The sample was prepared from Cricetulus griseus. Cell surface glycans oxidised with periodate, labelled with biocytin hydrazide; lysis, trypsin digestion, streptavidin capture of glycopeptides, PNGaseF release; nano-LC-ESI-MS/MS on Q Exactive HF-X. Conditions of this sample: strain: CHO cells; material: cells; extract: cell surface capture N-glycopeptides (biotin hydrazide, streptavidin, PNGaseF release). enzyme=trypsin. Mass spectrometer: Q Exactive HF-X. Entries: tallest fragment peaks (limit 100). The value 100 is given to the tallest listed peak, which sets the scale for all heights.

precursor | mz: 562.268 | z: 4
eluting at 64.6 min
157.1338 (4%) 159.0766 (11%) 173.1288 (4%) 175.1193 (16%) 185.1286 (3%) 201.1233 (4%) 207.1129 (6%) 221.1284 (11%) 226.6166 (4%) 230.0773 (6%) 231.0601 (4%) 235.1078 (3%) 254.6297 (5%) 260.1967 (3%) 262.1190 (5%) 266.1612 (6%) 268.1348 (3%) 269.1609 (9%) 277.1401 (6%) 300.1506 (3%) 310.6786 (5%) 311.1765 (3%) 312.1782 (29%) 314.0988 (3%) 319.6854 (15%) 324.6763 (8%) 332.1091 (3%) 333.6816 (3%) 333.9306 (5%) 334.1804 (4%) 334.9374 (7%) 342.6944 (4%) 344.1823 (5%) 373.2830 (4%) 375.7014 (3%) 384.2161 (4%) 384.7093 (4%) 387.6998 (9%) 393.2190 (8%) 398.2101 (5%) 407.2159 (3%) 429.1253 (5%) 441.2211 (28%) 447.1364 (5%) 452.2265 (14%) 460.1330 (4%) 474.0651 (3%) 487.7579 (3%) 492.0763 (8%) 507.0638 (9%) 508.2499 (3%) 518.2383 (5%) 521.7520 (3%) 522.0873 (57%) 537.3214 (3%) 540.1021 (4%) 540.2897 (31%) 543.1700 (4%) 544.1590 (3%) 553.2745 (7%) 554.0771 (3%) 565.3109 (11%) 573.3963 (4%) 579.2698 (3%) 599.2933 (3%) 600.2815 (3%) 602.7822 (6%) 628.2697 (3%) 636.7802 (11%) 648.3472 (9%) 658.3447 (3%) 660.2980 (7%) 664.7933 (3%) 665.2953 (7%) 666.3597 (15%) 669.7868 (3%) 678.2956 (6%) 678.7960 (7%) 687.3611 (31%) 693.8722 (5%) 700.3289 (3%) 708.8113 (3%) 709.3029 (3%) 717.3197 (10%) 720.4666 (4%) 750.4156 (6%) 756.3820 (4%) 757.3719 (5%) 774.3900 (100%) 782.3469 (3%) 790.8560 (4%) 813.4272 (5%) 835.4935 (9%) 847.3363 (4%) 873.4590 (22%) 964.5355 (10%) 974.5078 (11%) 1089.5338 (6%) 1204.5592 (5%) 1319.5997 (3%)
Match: HKAN[+0.9840]ITFNDN[+0.9840]DTVSFVEHR
Estimated confidence: 98%
Calculated monoisotopic mass: 2245.0400 Da; Explained intensity: 62%; Cleavages seen: 16 of 18; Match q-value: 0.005; Source protein: Scavenger receptor class B member 1 (SCARB1, Q60417)
Ion assignments: 173.1288 int(TV-28); 175.1193 y1; 201.1233 int(TV); 207.1129 int(SF-28); 226.6166 b4^2; 230.0773 int(ND); 231.0601 int(DN[+0.9840]); 235.1078 int(SF); 262.1190 int(FN); 266.1612 b2; 312.1782 y2; 314.0988 int(N[+0.9840]DT-18); 324.6763 b6-18^2; 332.1091 int(N[+0.9840]DT); 333.6816 b6^2; 344.1823 y5^2; 387.6998 y6^2; 398.2101 b7-18^2; 407.2159 b7^2; 441.2211 y3; 447.1364 int(DN[+0.9840]DT); 452.2265 b4; 460.1330 int(NDN[+0.9840]D); 487.7579 y8^2; 521.7520 b9^2; 540.2897 y4; 565.3109 b5; 579.2698 b10^2; 602.7822 y10^2; 628.2697 b11-17^2; 636.7802 b11^2; 648.3472 b6-18; 660.2980 y11^2; 666.3597 b6; 678.2956 b12-18^2; 678.7960 b12-17^2; 687.3611 y5; 708.8113 y12-17^2; 717.3197 y12^2; 756.3820 y6-18; 774.3900 y6; 782.3469 y13-17^2; 790.8560 y13^2; 813.4272 b7; 873.4590 y7; 974.5078 y8; 1089.5338 y9; 1204.5592 y10; 1319.5997 y11